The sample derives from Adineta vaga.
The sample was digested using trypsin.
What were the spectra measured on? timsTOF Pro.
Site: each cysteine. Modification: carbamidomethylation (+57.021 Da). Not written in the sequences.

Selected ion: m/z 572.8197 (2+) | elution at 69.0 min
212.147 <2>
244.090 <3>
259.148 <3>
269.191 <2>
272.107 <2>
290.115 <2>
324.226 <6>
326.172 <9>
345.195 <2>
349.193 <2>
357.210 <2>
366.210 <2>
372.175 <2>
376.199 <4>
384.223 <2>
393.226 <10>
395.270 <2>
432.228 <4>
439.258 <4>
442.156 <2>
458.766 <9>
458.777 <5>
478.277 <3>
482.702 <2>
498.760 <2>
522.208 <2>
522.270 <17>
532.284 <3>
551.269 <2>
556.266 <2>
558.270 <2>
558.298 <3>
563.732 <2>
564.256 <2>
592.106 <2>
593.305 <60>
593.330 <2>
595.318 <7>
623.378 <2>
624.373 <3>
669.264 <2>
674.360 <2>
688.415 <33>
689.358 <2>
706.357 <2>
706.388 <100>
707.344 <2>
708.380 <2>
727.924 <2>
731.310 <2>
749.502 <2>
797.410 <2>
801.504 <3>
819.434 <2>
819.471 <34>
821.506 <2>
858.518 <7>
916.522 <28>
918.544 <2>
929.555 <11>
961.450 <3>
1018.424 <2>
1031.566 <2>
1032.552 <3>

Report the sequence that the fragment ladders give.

Precursor: m/z 572.8197; charge: 2+; neutral mass: 1143.625 Da.

Starting from water plus a proton (19.018), the y series reads from the C-terminus:
y ion 393.226: +374.208 = a gap of unknown composition
y ion 522.270: +129.044 = E
y ion 593.305: +71.035 = A
y ion 706.388: +113.083 = L/I
y ion 819.471: +113.083 = L/I
y ion 916.522: +97.051 = P
y ion 1031.566: +115.044 = D
The last y ion falls 113.07 short of MH+, which corresponds to L/I

b series, N-terminal residue first, counted from a proton (1.007):
b ion 326.172: +325.165 = a gap of unknown composition
b ion 439.258: +113.086 = L/I
b ion 623.378: +184.120 = perhaps A + L/I (order unknown)

What the steps support is LDPLLAE[374.208 Da]; they leave the rest open. Each L may be isoleucine.

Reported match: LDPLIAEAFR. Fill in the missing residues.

AFR accounts for the 374.208 gap (calc. 374.207).
Peptide mass: 1143.629 Da (calculated).

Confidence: 0.99
Fragment annotation: {"326.172": "b3", "376.199": "y3-17", "393.226": "y3", "395.270": "int PLIA", "439.258": "b4", "458.766": "y8^2+", "522.270": "y4", "593.305": "y5", "623.378": "b6", "689.358": "y6-17", "706.388": "y6", "819.471": "y7", "916.522": "y8", "1031.566": "y9"}